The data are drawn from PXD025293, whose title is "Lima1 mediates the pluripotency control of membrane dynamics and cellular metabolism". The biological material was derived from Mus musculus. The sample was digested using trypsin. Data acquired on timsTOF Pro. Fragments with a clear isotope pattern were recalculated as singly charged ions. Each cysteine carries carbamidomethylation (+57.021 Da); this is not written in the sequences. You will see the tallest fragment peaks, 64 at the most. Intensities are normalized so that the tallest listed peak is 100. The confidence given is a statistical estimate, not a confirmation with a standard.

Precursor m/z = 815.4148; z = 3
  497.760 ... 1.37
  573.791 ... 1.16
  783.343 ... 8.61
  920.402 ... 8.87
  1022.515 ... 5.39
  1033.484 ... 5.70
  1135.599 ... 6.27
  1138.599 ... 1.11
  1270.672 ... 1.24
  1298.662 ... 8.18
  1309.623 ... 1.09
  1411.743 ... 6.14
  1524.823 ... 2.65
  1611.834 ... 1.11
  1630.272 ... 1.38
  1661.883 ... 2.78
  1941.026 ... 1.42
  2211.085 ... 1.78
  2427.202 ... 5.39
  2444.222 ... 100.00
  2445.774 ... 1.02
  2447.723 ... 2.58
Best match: NTVHRDWLLYIIHGFCGQSK
Estimated probability: 0.90
Modifications: only the fixed ones | Intensity explained: 91% | Backbone bonds with an ion: 7 of 19 | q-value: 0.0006 | Neutral mass: 2443.223 Da | Residues the ladder does not order: N1-L8, G14-Q18, S19-K20
Ion assignments: 783.34 y7, 920.40 y8, 1033.48 y9, 573.79 y10^2+, 1309.62 y11, 1022.52 b8, 1135.60 b9, 1298.66 b10, 1411.74 b11, 1524.82 b12, 1661.88 b13, 2211.09 b18, 1270.67 a10, 2444.22 parent